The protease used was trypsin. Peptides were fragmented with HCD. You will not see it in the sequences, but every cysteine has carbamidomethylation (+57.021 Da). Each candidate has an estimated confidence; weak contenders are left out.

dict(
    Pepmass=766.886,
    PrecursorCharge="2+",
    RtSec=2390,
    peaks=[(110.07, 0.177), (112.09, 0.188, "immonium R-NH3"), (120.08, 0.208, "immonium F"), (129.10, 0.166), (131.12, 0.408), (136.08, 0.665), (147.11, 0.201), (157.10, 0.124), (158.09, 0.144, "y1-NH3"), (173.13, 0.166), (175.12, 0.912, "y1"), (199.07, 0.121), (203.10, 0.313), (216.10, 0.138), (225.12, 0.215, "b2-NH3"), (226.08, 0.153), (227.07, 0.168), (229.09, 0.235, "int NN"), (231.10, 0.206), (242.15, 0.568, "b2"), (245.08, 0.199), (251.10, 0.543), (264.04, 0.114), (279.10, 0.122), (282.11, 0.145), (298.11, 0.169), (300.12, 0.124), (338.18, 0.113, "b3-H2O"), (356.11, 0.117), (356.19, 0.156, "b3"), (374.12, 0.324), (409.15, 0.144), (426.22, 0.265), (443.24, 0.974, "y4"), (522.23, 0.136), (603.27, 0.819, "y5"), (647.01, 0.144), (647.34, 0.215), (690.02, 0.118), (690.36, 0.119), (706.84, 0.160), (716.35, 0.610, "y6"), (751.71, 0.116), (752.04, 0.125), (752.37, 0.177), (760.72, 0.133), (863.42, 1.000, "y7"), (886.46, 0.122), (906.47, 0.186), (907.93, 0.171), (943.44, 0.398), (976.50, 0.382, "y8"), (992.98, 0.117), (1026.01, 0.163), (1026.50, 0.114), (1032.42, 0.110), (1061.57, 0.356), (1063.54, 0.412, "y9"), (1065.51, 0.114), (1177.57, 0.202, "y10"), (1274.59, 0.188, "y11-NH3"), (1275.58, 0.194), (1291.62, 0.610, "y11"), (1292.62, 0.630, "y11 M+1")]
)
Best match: IQNNSLFICPGNR (prob. 99%)
Mods: only the fixed ones | Formula: C65H105N21O20S | Monoisotopic mass: 1531.7565 Da | Explained intensity: 49% | Cleavages seen: 9 of 12